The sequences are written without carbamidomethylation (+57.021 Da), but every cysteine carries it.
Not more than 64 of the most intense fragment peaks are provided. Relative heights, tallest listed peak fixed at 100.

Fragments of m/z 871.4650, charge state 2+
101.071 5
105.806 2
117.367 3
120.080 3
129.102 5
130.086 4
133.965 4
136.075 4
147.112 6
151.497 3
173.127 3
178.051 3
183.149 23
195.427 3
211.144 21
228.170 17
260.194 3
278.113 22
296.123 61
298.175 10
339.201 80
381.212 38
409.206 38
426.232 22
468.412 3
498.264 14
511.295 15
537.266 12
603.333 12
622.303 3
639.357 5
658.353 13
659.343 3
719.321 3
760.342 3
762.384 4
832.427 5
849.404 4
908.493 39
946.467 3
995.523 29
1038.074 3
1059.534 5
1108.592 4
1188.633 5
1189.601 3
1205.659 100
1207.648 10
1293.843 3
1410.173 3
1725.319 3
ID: (pyro)-QSPLQPLSPTAQHNIK, 0.99
Share of listed intensity explained: 84%
Backbone bonds with an ion: 9 of 15
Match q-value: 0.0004
Observed mass: 1740.915 Da
Residues the ladder does not order: Q1-P3, P6-L7, P9-A11, H13-N14
Labelled peaks: {"101.07": "imm. Q", "129.10": "y1-H2O", "130.09": "y1-NH3", "147.11": "y1", "183.15": "internal-PL-CO", "211.14": "internal-PL", "260.19": "y2", "278.11": "b3-H2O", "296.12": "b3", "298.18": "internal-SPL", "339.20": "internal-PLQ", "381.21": "a4", "409.21": "b4", "426.23": "internal-SPLQ", "498.26": "y9^2", "511.30": "y4", "537.27": "b5", "603.33": "y11^2", "639.36": "y5", "658.35": "y12-H2O^2", "908.49": "y8", "995.52": "y9", "1188.63": "y11-NH3", "1205.66": "y11"}

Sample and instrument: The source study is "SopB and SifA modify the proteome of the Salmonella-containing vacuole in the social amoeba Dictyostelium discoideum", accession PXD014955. The study covers Dictyostelium discoideum and Salmonella enterica subsp. enterica serovar Typhimurium str. 14028S. The sample: fraction: gel slice 3. Protein cleavage by trypsin. Run on Q Exactive, fragmented with HCD.